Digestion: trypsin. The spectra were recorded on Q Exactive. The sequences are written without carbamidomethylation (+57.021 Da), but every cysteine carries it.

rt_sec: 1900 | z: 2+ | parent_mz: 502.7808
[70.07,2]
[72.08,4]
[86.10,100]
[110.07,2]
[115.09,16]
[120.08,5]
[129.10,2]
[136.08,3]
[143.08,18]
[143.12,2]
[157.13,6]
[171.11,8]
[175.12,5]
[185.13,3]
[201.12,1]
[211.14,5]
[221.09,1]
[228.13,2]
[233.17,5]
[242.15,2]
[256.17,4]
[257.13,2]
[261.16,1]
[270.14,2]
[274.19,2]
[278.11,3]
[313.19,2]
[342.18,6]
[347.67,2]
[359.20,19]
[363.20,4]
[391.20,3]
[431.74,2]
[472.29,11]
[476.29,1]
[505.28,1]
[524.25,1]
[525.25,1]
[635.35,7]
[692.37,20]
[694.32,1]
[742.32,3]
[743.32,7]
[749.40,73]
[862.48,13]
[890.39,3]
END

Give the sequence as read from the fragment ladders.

With a charge of 2+, the precursor at m/z 502.7808 amounts to 1003.547 Da as a neutral molecule.

y ladder, starting at 19.018 for water plus a proton, read from the C-terminus:
y1 175.12: +156.10 = R
y3 359.20: +184.08 = tentatively P + S, order unknown
y4 472.29: +113.09 = L/I
y5 635.35: +163.06 = Y
y6 692.37: +57.02 = G
y7 749.40: +57.03 = G
y8 862.48: +113.08 = L/I
Step from the last y ion to MH+: 142.07 = a mass that would fit A + A

The b ions, taken from the N-terminus, build up from a proton (1.007):
b2 143.08: +142.07 = a mass that would fit A + A
b3 256.17: +113.09 = L/I
b4 313.19: +57.02 = G

Sequence with mass gaps: [gap 142.07]LGGYL[gap 184.08]R. L stands for leucine or isoleucine, which have the same mass.

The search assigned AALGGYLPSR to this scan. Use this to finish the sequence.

142.07 = AA (calculated 142.074)
184.08 = PS (calculated 184.085)
The whole peptide comes to 1003.545 Da, against 1003.547 measured.

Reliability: 99%
Ion assignments: 86.10 (immonium L/I); 749.40 (y7); 692.37 (y6); 359.20 (y3); 143.08 (b2); 115.09 (a2); 862.48 (y8); 472.29 (y4); 171.11 (int LG); 635.35 (y5); 342.18 (y3-NH3); 157.13 (int AL-CO); 175.12 (y1); 211.14 (int LP); 256.17 (b3); 278.11 (int GGY); 136.08 (immonium Y); 185.13 (int AL); 391.20 (int LGGY); 228.13 (int LGG); 143.12 (int LG-CO); 431.74 (y8^2); 70.07 (immonium P); 313.19 (b4); 242.15 (int ALG); 221.09 (int GY)